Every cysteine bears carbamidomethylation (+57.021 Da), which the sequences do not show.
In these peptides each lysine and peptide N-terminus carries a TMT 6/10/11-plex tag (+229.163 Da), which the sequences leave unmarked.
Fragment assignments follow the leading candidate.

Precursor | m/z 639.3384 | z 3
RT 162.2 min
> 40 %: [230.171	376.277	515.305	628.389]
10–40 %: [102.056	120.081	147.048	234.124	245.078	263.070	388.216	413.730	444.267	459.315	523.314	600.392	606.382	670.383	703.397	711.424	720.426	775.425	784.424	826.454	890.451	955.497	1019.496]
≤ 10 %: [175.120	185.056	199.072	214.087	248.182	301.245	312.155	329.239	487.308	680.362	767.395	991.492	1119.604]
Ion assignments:
376.277,y1
523.314,y2
670.383,y3
784.424,y4
329.239,b1
444.267,b2
515.305,b3
628.389,b4
775.425,b5
890.451,b6
1019.496,b7
459.315,y2-CH4SO
606.382,y3-CH4SO
720.426,y4-CH4SO
767.395,y4-NH3
711.424,b5-CH4SO
826.454,b6-CH4SO
955.497,b7-CH4SO
301.245,a1
487.308,a3
600.392,a4
245.078,int. DE
263.070,int. M(+15.99)D
102.056,imm E
120.081,imm F
230.171,intact tag
Likeliest peptide: VDALM(+15.99)DEINFM(+15.99)K (confident)
Mods: oxidation on M5 and oxidation on M11; Chemical formula: C78[13C]8H140N16[15N]2O26S2; Monoisotopic mass: 1914.9837 Da; Matched intensity: 85%; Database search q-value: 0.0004; Order taken from the database: none

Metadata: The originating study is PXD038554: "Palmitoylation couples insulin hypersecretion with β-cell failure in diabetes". Species sampled: Mus musculus. The digest was prepared with trypsin. The peptides were measured on Q Exactive HF.